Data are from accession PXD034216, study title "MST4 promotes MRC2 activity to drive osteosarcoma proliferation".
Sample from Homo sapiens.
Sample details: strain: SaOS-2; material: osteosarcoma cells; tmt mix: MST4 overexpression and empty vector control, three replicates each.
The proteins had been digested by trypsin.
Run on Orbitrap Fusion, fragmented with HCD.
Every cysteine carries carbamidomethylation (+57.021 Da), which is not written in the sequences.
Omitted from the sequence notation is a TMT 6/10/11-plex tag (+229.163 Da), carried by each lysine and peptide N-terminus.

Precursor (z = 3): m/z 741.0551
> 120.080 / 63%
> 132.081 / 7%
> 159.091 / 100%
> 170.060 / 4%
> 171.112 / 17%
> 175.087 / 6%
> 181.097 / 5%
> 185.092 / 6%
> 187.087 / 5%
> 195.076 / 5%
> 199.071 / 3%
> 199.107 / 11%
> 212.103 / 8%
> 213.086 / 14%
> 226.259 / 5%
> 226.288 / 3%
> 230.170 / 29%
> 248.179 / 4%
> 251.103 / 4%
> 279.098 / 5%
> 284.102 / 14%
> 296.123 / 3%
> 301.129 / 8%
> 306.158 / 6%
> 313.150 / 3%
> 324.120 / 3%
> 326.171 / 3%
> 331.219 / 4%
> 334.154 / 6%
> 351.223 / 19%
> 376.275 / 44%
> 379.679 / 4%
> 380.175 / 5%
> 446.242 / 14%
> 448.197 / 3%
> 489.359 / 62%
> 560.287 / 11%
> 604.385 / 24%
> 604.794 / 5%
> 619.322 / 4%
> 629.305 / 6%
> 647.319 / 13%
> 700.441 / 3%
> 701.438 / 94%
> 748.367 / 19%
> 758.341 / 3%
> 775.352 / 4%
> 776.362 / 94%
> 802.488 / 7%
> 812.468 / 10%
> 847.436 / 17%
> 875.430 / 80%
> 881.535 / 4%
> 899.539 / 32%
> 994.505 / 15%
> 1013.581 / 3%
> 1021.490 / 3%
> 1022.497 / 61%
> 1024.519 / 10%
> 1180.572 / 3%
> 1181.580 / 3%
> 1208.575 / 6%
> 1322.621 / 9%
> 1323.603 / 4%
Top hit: TDNSEVFWNPTPDIK
Conf.: high, 99%
PTMs: only the fixed ones; Monoisotopic mass: 2220.1468 Da; Precursor error: -1.5 ppm; Intensity explained: 88%; Protein match: Oxysterol-binding protein-related protein 8 (OSBPL8, Q9BZF1); Protein positions: 650-664; Species: Homo sapiens; Residues the ladder does not order: none
Interpreted peaks:
> 120.080 / 63% <immonium F>
> 132.081 / 7% <n/a>
> 159.091 / 100% <immonium W>
> 170.060 / 4% <n/a>
> 171.112 / 17% <int. PT-28>
> 175.087 / 6% <n/a>
> 181.097 / 5% <int. PT-18>
> 185.092 / 6% <int. PD-28>
> 187.087 / 5% <n/a>
> 195.076 / 5% <n/a>
> 199.071 / 3% <n/a>
> 199.107 / 11% <int. PT>
> 212.103 / 8% <int. NP>
> 213.086 / 14% <int. PD>
> 226.259 / 5% <n/a>
> 226.288 / 3% <n/a>
> 230.170 / 29% <whole tag>
> 248.179 / 4% <n/a>
> 251.103 / 4% <n/a>
> 279.098 / 5% <n/a>
> 284.102 / 14% <n/a>
> 296.123 / 3% <n/a>
> 301.129 / 8% <int. WN>
> 306.158 / 6% <int. FW-28>
> 313.150 / 3% <int. NPT>
> 324.120 / 3% <n/a>
> 326.171 / 3% <int. PDI>
> 331.219 / 4% <b1>
> 334.154 / 6% <int. FW>
> 351.223 / 19% <y4(2+)>
> 376.275 / 44% <y1>
> 379.679 / 4% <n/a>
> 380.175 / 5% <n/a>
> 446.242 / 14% <b2>
> 448.197 / 3% <int. FWN>
> 489.359 / 62% <y2>
> 560.287 / 11% <b3>
> 604.385 / 24% <y3>
> 604.794 / 5% <n/a>
> 619.322 / 4% <a4>
> 629.305 / 6% <b4-18>
> 647.319 / 13% <b4>
> 700.441 / 3% <n/a>
> 701.438 / 94% <y4>
> 748.367 / 19% <a5>
> 758.341 / 3% <n/a>
> 775.352 / 4% <n/a>
> 776.362 / 94% <b5>
> 802.488 / 7% <y5>
> 812.468 / 10% <n/a>
> 847.436 / 17% <a6>
> 875.430 / 80% <b6>
> 881.535 / 4% <y6-18>
> 899.539 / 32% <y6>
> 994.505 / 15% <a7>
> 1013.581 / 3% <y7>
> 1021.490 / 3% <n/a>
> 1022.497 / 61% <b7>
> 1024.519 / 10% <n/a>
> 1180.572 / 3% <n/a>
> 1181.580 / 3% <n/a>
> 1208.575 / 6% <b8>
> 1322.621 / 9% <b9>
> 1323.603 / 4% <n/a>